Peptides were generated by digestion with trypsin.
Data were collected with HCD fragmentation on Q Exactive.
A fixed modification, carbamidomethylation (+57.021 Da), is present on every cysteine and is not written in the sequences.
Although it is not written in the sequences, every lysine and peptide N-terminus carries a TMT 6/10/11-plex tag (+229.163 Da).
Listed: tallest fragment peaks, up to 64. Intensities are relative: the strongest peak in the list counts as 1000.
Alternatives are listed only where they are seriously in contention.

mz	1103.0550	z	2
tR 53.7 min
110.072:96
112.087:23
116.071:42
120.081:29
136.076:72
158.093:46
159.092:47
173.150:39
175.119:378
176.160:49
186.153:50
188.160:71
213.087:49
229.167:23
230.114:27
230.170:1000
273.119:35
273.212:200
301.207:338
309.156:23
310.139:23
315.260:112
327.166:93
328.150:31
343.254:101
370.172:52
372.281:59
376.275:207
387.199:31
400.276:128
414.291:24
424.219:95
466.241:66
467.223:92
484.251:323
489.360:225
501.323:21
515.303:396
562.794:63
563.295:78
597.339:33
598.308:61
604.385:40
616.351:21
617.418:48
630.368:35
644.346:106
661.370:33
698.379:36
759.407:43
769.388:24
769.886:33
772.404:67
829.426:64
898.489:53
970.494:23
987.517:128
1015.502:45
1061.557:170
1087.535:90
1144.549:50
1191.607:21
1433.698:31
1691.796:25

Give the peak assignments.
175.12 y1 | 387.20 y3 | 484.25 y4 | 597.34 y5 | 698.38 y6 | 1061.56 y9 | 1433.70 y12 | 301.21 b1 | 400.28 b2 | 515.30 b3 | 644.35 b4 | 772.40 b5 | 829.43 b6 | 1015.50 b7 | 1144.55 b8 | 158.09 y1-NH3 | 273.12 y2-NH3 | 370.17 y3-NH3 | 466.24 y4-H2O | 467.22 y4-NH3 | 273.21 a1 | 372.28 a2 | 616.35 a4 | 213.09 int PD | 310.14 int PPD | 112.09 immonium R-NH3 | 136.08 immonium Y | 159.09 immonium W | 230.17 tag ion

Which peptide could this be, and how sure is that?
1) AVDEQGWEYSITIPPDR (0.99)

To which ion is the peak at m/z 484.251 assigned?
Assignment for m/z 484.251: y4, i.e. the last 4 residues (PPDR), charge 1+.

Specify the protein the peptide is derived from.
Dysferlin (Dysf, Q9ESD7), residues 1016 to 1032.